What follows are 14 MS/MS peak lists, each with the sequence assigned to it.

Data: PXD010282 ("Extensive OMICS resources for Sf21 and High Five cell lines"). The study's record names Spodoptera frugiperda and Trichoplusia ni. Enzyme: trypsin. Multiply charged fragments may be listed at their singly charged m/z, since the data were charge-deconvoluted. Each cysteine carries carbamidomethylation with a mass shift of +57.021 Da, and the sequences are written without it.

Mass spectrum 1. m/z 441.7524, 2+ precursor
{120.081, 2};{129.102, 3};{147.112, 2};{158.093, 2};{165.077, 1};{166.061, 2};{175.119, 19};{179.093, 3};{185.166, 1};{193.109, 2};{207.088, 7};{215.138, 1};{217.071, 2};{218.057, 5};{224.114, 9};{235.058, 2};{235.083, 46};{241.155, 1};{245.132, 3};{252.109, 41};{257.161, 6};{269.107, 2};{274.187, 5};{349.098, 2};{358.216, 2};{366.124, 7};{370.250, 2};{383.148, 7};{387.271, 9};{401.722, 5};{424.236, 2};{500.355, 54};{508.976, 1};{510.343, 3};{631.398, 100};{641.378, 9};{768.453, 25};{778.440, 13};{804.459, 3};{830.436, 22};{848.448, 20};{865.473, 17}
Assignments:
| m/z | ion |
|---|---|
| 175.119 | y1 |
| 274.187 | y2 |
| 387.271 | y3 |
| 500.355 | y4 |
| 631.398 | y5 |
| 768.453 | y6 |
| 252.109 | b2 |
| 383.148 | b3 |
| 158.093 | y1-NH3 |
| 257.161 | y2-NH3 |
| 370.250 | y3-NH3 |
| 235.083 | b2-NH3 |
| 366.124 | b3-NH3 |
| 224.114 | a2 |
| 245.132 | internal ML |
| 269.107 | internal HM |
| 358.216 | internal MLI |
Ranked matches:
* NHMLIVR, probability 99%

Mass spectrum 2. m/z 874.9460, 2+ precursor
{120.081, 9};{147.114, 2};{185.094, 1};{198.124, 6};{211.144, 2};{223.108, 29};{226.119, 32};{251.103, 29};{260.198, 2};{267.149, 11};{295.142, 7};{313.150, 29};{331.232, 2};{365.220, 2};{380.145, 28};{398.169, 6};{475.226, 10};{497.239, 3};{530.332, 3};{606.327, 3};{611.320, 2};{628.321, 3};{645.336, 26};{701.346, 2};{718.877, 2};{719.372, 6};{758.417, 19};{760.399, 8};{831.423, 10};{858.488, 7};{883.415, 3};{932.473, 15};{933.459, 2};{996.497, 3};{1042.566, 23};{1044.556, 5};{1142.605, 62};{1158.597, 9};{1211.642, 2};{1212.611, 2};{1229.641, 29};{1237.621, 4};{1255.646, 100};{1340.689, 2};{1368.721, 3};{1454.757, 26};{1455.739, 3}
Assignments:
| m/z | ion |
|---|---|
| 147.114 | y1 |
| 260.198 | y2 |
| 331.232 | y3 |
| 530.332 | y5 |
| 831.423 | y8 |
| 932.473 | y9 |
| 1142.605 | y11 |
| 1229.641 | y12 |
| 1454.757 | y14 |
| 295.142 | b2 |
| 1211.642 | y12-H2O |
| 1212.611 | y12-NH3 |
| 606.327 | y12-H2O++ |
| 1340.689 | y13-NH3 |
| 718.877 | y14-H2O++ |
| 719.372 | y14-NH3++ |
| 267.149 | a2 |
| 313.150 | internal PQS |
| 120.081 | Imm-F |
Ranked matches:
* FFPQSPLTADDAQAIK, probability 99%

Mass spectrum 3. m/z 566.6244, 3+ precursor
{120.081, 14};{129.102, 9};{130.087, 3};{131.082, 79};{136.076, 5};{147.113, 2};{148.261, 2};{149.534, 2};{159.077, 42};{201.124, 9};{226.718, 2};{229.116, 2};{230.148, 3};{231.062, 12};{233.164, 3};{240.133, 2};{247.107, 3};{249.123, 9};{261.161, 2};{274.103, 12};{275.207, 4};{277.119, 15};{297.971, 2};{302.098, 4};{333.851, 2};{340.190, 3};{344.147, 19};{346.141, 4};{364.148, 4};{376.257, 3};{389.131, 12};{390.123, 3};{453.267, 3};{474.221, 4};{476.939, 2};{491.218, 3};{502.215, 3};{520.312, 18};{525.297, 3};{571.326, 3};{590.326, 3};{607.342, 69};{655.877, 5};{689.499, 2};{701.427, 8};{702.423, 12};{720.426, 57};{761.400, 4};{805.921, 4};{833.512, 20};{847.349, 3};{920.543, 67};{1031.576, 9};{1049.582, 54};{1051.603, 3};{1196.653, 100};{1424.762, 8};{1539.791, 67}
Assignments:
| m/z | ion |
|---|---|
| 147.113 | y1 |
| 275.207 | y2 |
| 376.257 | y3 |
| 520.312 | y5 |
| 607.342 | y6 |
| 720.426 | y7 |
| 833.512 | y8 |
| 920.543 | y9 |
| 1049.582 | y10 |
| 525.297 | y10++ |
| 1196.653 | y11 |
| 1424.762 | y13 |
| 1539.791 | y14 |
| 805.921 | y15++ |
| 159.077 | b2 |
| 274.103 | b3 |
| 389.131 | b4 |
| 502.215 | b5 |
| 129.102 | y1-H2O |
| 130.087 | y1-NH3 |
| 702.423 | y7-H2O |
| 1031.576 | y10-H2O |
| 761.400 | y14-H2O++ |
| 847.349 | b8-H2O |
| 131.082 | a2 |
| 474.221 | a5 |
| 201.124 | internal SL |
| 230.148 | internal TK |
| 231.062 | internal DD |
| 233.164 | internal IF-CO |
| 249.123 | internal FE-CO |
| 261.161 | internal IF |
| 277.119 | internal FE |
| 302.098 | internal ADD |
| 344.147 | internal DDI |
| 346.141 | internal FES-H2O |
| 364.148 | internal FES |
| 491.218 | internal DDIF |
| 120.081 | Imm-F |
Ranked matches:
* SADDIFESLLSGSTKK, probability 99%

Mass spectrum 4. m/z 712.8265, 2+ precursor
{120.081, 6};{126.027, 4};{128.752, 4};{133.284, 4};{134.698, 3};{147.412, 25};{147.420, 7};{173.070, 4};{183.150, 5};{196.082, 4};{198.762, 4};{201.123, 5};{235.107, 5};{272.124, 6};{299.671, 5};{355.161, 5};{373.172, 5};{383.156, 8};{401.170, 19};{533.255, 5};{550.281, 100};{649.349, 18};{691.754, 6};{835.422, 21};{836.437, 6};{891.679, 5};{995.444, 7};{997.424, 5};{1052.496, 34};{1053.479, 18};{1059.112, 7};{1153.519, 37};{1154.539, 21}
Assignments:
| m/z | ion |
|---|---|
| 550.281 | y4 |
| 649.349 | y5 |
| 835.422 | y6 |
| 995.444 | y7 |
| 1052.496 | y8 |
| 1153.519 | y9 |
| 272.124 | b3 |
| 373.172 | b4 |
| 533.255 | y4-NH3 |
| 355.161 | b4-H2O |
| 201.123 | internal VT |
| 120.081 | Imm-F |
Ranked matches:
* DGVTGCWVPMRF, probability 99%

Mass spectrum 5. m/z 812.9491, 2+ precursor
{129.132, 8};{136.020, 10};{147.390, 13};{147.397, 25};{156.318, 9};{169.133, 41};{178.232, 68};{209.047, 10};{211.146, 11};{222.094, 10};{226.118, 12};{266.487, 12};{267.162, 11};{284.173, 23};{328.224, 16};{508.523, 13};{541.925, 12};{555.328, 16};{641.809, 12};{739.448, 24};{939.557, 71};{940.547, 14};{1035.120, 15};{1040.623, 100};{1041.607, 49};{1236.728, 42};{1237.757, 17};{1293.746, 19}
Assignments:
| m/z | ion |
|---|---|
| 284.173 | y2 |
| 555.328 | y5 |
| 739.448 | y7 |
| 939.557 | y9 |
| 1040.623 | y10 |
| 1236.728 | y12 |
| 1293.746 | y13 |
Ranked matches:
* ETTGPVTSLALSAIHK, probability 90%

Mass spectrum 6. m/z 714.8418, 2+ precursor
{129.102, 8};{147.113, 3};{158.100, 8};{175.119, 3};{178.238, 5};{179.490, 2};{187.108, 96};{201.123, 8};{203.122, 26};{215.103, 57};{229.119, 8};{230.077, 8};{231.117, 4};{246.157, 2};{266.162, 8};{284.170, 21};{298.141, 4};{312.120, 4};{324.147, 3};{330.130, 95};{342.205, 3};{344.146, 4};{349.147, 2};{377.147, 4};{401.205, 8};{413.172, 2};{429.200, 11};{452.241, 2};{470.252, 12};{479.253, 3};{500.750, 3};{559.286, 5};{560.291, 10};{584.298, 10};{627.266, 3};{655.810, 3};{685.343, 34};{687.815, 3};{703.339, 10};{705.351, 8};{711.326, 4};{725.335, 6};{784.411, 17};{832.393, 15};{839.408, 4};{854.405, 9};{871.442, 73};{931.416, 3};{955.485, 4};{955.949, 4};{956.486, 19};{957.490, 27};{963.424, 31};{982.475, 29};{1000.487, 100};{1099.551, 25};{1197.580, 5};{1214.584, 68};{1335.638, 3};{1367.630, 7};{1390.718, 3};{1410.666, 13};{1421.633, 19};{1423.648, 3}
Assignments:
| m/z | ion |
|---|---|
| 147.113 | y1 |
| 284.170 | y2 |
| 470.252 | y3 |
| 584.298 | y4 |
| 685.343 | y5 |
| 784.411 | y6 |
| 871.442 | y7 |
| 1000.487 | y8 |
| 500.750 | y8++ |
| 1099.551 | y9 |
| 1214.584 | y10 |
| 215.103 | b2 |
| 330.130 | b3 |
| 429.200 | b4 |
| 129.102 | y1-H2O |
| 266.162 | y2-H2O |
| 452.241 | y3-H2O |
| 982.475 | y8-H2O |
| 312.120 | b3-H2O |
| 627.266 | b6-H2O |
| 187.108 | a2 |
| 401.205 | a4 |
| 201.123 | internal VT |
| 229.119 | internal VE |
| 324.147 | internal WH |
| 344.146 | internal DVE |
Ranked matches:
* DVDVESVTNWHK, probability 99%

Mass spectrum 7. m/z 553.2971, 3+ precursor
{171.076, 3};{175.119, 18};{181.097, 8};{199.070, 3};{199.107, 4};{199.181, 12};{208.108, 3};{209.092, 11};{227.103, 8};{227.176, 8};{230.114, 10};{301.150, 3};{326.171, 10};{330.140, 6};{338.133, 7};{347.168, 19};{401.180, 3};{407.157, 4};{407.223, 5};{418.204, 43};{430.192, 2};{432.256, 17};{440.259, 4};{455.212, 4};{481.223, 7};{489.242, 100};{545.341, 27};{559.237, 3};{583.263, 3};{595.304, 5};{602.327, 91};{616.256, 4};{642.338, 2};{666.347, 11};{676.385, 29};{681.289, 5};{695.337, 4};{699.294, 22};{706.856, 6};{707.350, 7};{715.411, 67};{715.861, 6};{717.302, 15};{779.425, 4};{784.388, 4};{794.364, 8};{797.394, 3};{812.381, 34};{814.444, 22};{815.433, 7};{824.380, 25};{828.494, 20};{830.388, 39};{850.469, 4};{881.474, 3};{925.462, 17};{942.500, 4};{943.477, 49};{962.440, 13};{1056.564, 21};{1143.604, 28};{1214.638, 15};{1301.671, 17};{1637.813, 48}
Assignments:
| m/z | ion |
|---|---|
| 175.119 | y1 |
| 347.168 | y3 |
| 418.204 | y4 |
| 489.242 | y5 |
| 602.327 | y6 |
| 715.411 | y7 |
| 828.494 | y8 |
| 230.114 | b2 |
| 301.150 | b3 |
| 430.192 | b4 |
| 559.237 | b5 |
| 616.256 | b6 |
| 717.302 | b7 |
| 830.388 | b8 |
| 943.477 | b9 |
| 1056.564 | b10 |
| 330.140 | y3-NH3 |
| 401.180 | y4-NH3 |
| 699.294 | b7-H2O |
| 812.381 | b8-H2O |
| 925.462 | b9-H2O |
| 199.181 | internal LI-CO |
| 227.176 | internal LI |
Ranked matches:
* TQAEEGTLIILAAGDR, probability 99%

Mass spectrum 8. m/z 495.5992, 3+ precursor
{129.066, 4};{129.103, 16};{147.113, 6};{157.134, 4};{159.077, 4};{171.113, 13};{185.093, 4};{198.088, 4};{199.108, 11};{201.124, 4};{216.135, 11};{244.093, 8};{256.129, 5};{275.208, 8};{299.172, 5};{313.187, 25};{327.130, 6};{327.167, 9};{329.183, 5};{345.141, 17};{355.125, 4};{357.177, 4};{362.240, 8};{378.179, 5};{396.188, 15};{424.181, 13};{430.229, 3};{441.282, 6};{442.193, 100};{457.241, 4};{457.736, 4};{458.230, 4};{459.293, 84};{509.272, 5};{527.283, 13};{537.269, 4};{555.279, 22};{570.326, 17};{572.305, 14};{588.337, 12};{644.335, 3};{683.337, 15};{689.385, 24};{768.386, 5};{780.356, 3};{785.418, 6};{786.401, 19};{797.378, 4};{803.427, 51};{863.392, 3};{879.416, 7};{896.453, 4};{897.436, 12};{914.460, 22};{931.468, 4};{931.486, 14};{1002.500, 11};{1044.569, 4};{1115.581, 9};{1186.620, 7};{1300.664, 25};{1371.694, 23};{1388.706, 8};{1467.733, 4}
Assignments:
| m/z | ion |
|---|---|
| 931.468 | y8 |
| 1002.500 | y9 |
| 1115.581 | y10 |
| 1186.620 | y11 |
| 1300.664 | y12 |
| 1371.694 | y13 |
| 299.172 | b3 |
| 157.134 | a2 |
Ranked matches:
* LANALAAAAEERER, probability 90%

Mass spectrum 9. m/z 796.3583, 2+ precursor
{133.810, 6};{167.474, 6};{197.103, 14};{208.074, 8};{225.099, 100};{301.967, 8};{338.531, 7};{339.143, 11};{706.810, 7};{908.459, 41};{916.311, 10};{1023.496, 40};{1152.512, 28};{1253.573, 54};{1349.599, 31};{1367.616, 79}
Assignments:
| m/z | ion |
|---|---|
| 908.459 | y9 |
| 1023.496 | y10 |
| 1152.512 | y11 |
| 1253.573 | y12 |
| 1367.616 | y13 |
| 225.099 | b2 |
| 339.143 | b3 |
| 1349.599 | y13-H2O |
| 197.103 | a2 |
Ranked matches:
* SHNTEDSSAGNLGFR, probability 90%

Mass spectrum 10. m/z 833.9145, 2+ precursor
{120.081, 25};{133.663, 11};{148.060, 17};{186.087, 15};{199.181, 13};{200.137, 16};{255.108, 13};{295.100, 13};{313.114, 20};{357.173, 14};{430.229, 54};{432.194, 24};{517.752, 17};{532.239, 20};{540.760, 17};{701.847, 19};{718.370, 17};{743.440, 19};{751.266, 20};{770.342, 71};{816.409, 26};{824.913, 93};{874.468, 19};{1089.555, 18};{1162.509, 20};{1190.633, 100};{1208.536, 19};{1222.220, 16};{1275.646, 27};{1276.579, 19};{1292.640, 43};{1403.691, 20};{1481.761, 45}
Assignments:
| m/z | ion |
|---|---|
| 148.060 | y1 |
| 743.440 | y6 |
| 874.468 | y7 |
| 1089.555 | y9 |
| 1190.633 | y10 |
| 1481.761 | y13 |
| 186.087 | b2 |
| 1292.640 | b12 |
| 357.173 | y3-H2O |
| 255.108 | b3-H2O |
| 313.114 | b4-NH3 |
| 532.239 | b10-NH3++ |
| 1162.509 | b11-NH3 |
| 1403.691 | b13-NH3 |
| 701.847 | b13-H2O++ |
| 824.913 | precursor-H2O++ |
| 120.081 | Imm-F |
Ranked matches:
* QGSGFTNTMRVIQVE, probability 99%

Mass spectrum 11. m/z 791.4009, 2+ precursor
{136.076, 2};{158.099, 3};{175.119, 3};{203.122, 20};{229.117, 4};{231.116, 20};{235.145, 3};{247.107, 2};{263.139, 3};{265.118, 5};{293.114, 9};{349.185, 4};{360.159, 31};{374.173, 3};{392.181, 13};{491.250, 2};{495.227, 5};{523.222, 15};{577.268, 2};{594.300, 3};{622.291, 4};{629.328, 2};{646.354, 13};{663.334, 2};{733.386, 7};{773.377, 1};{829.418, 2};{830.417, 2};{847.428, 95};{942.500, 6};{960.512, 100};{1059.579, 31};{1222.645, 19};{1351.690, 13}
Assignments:
| m/z | ion |
|---|---|
| 175.119 | y1 |
| 349.185 | y3 |
| 646.354 | y6 |
| 733.386 | y7 |
| 847.428 | y9 |
| 960.512 | y10 |
| 1059.579 | y11 |
| 1222.645 | y12 |
| 1351.690 | y13 |
| 231.116 | b2 |
| 360.159 | b3 |
| 523.222 | b4 |
| 622.291 | b5 |
| 629.328 | y6-NH3 |
| 773.377 | y8-NH3 |
| 829.418 | y9-H2O |
| 942.500 | y10-H2O |
| 203.122 | a2 |
| 495.227 | a4 |
| 594.300 | a5 |
| 229.117 | internal VE |
| 235.145 | internal YV-CO |
| 263.139 | internal YV |
| 265.118 | internal EY-CO |
| 293.114 | internal EY |
| 374.173 | internal VEY-H2O |
| 392.181 | internal VEY |
| 491.250 | internal VEYV |
| 136.076 | Imm-Y |
| 830.417 | y9-H2O iso1 |
Ranked matches:
* MVEYVLGGSPTVSSR, probability 99%

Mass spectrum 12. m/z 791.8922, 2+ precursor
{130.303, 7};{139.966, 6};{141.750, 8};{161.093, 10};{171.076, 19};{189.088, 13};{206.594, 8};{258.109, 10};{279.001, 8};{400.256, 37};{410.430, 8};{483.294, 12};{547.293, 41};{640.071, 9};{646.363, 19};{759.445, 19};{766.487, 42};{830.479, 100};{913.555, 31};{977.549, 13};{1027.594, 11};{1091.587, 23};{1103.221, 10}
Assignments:
| m/z | ion |
|---|---|
| 400.256 | y4 |
| 547.293 | y5 |
| 646.363 | y6 |
| 759.445 | y7 |
| 830.479 | y8 |
| 977.549 | y9 |
| 1091.587 | y10 |
| 189.088 | b2 |
| 483.294 | y5-CH4SO |
| 766.487 | y8-CH4SO |
| 913.555 | y9-CH4SO |
| 1027.594 | y10-CH4SO |
| 171.076 | b2-H2O |
| 258.109 | b3-H2O |
| 161.093 | a2 |
Ranked matches:
* TSSSENFALVM(+15.99)GPVK, probability 99%

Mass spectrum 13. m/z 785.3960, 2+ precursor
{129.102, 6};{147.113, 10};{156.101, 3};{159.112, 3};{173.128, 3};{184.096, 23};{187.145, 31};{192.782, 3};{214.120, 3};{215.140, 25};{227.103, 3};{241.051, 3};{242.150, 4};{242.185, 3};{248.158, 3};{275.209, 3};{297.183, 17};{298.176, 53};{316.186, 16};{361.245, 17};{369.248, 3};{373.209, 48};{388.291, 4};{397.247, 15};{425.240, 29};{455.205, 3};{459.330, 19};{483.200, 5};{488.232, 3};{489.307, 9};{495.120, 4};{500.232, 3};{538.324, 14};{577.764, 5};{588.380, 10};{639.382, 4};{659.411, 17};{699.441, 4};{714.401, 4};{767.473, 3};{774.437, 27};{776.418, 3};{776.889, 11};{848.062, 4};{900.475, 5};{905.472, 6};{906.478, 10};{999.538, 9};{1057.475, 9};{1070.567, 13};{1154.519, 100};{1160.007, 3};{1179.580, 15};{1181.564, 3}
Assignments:
| m/z | ion |
|---|---|
| 147.113 | y1 |
| 373.209 | y3 |
| 488.232 | y4 |
| 714.401 | y6 |
| 900.475 | y8 |
| 999.538 | y9 |
| 1070.567 | y10 |
| 500.232 | b4 |
| 129.102 | y1-H2O |
| 483.200 | b4-NH3 |
| 1179.580 | b11-H2O |
| 776.889 | precursor-NH3++ |
Ranked matches:
* QYAHAVADLLDPEK, probability 99%

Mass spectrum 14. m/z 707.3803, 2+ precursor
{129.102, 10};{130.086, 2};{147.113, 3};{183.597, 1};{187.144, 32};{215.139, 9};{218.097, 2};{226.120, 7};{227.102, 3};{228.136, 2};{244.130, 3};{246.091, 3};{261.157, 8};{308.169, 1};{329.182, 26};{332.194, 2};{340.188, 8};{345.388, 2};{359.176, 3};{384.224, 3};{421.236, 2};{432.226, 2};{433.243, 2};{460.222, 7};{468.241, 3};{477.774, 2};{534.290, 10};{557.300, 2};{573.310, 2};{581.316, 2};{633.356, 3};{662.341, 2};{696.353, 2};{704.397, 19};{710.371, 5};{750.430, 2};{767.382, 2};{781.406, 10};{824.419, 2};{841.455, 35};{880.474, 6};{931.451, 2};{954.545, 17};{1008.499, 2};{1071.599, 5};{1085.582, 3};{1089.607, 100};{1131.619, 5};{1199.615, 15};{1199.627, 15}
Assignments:
| m/z | ion |
|---|---|
| 147.113 | y1 |
| 261.157 | y2 |
| 332.194 | y3 |
| 433.243 | y4 |
| 534.290 | y5 |
| 633.356 | y6 |
| 704.397 | y7 |
| 841.455 | y8 |
| 421.236 | y8++ |
| 954.545 | y9 |
| 477.774 | y9++ |
| 1085.582 | y10 |
| 1199.615 | y11 |
| 215.139 | b2 |
| 329.182 | b3 |
| 460.222 | b4 |
| 573.310 | b5 |
| 710.371 | b6 |
| 781.406 | b7 |
| 880.474 | b8 |
| 129.102 | y1-H2O |
| 130.086 | y1-NH3 |
| 244.130 | y2-NH3 |
| 824.419 | y8-NH3 |
| 432.226 | b8-NH3++ |
| 187.144 | a2 |
| 218.097 | internal NM-CO |
| 228.136 | internal IN |
| 246.091 | internal NM |
| 359.176 | internal INM |
Ranked matches:
* TINMIHAVTTANK, probability 99%